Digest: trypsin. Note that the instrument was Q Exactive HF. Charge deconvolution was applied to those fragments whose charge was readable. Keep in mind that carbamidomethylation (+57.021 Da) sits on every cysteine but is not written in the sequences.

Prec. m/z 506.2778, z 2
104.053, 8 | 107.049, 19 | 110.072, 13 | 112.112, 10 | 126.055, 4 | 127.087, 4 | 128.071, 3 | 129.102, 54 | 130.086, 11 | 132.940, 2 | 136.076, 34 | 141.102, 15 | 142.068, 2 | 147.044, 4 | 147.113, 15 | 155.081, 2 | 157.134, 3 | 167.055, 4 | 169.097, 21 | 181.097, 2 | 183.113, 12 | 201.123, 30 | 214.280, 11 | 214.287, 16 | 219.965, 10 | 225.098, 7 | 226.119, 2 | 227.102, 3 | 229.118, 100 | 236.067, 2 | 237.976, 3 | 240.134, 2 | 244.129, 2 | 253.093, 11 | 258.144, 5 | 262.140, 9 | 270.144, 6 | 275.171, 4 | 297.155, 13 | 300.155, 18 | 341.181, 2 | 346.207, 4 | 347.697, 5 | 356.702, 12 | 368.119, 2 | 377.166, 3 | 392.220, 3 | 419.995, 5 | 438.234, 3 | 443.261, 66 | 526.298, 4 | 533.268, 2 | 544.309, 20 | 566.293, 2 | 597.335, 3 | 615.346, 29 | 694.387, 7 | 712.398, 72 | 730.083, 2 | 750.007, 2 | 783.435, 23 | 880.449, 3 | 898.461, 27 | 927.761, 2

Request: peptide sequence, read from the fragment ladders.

With m/z 506.2778 and charge 2+, the precursor has a neutral mass of 1010.541 Da.

Take water plus a proton (19.018) as the start and read the y series from the C-terminus:
y1 147.113: +128.095 = K
y2 275.171: +128.058 = Q
y3 346.207: +71.036 = A
y4 443.261: +97.054 = P
y5 544.309: +101.048 = T
y6 615.346: +71.037 = A
y7 712.398: +97.052 = P
y8 783.435: +71.037 = A
y9 898.461: +115.026 = D
The last y ion falls 113.09 short of MH+, which corresponds to L/I

b series, read from the N-terminus, starting from a proton (1.007):
b2 229.118: +228.111 = a gap, perhaps D + L/I, or E + V, or M + P
b3 300.155: +71.037 = A

The match is IDAPATPAQK (calculated mass 1010.540 Da). The masses do not tell L from I, so that choice is not read from the ladders.

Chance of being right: 99%
Peak assignments: y1-H2O at 129.102, y1-NH3 at 130.086, internal AP-CO at 141.102, y1 at 147.113, internal AP at 169.097, a2 at 201.123, b2 at 229.118, internal APA at 240.134, y2-NH3 at 258.144, internal PAT at 270.144, y2 at 275.171, internal PAQ at 297.155, b3 at 300.155, internal APAT at 341.181, y3 at 346.207, y7-H2O(2+) at 347.697, y7(2+) at 356.702, y8(2+) at 392.220, internal PATPA at 438.234, y4 at 443.261, y5-H2O at 526.298, y5 at 544.309, internal PATPAQ at 566.293, y6-H2O at 597.335, y6 at 615.346, y7-H2O at 694.387, y7 at 712.398, y8 at 783.435, y9-H2O at 880.449, y9 at 898.461